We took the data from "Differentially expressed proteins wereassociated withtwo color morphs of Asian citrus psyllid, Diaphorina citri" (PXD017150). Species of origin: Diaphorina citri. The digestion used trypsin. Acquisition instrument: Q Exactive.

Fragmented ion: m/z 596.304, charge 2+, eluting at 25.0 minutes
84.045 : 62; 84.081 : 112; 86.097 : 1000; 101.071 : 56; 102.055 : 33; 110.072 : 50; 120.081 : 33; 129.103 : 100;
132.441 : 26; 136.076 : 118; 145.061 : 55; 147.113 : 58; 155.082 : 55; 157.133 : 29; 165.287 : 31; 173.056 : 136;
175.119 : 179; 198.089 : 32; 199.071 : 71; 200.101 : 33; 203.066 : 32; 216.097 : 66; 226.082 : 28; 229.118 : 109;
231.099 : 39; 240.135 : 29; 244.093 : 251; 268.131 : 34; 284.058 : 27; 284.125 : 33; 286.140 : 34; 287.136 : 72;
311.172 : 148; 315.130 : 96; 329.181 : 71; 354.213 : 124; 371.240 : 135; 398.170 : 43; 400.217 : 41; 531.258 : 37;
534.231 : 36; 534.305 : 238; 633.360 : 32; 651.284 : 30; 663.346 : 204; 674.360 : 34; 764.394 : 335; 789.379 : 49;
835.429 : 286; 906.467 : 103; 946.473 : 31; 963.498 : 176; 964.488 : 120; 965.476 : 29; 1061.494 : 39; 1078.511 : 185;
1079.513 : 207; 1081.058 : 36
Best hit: LN(+0.98)GAATEYPVR
Assignment confidence: 0.99
Competing matches: none
Mods: deamidation on N2 | Molecular formula: C52H82N14O18 | Calculated mass: 1190.5932 Da | Intensity explained: 72% | Cleavages seen: 9 of 10 | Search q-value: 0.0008 | Source protein: LOW QUALITY PROTEIN: apolipophorins-like (LOC103505251, A0A3Q0IJI9) | Protein positions: 2628-2638 | Neutral mass: 1190.593 Da
Peak identities: Imm-E-H2O at 84.05, Imm-L/I at 86.10, Imm-E at 102.06, Imm-Y at 136.08, int N(+0.98)G-CO at 145.06, int N(+0.98)G at 173.06, y1 at 175.12, int GAA at 200.10, b2 at 229.12, int TE at 231.10, int N(+0.98)GA at 244.09, b3-H2O at 268.13, b3 at 286.14, int N(+0.98)GAA at 315.13, y3-NH3 at 354.21, y3 at 371.24, y4 at 534.31, y5 at 663.35, y6 at 764.39, y7 at 835.43, y8 at 906.47, y9-NH3 at 946.47, y9 at 963.50, y10-NH3 at 1061.49, y10 at 1078.51, y10 13C at 1079.51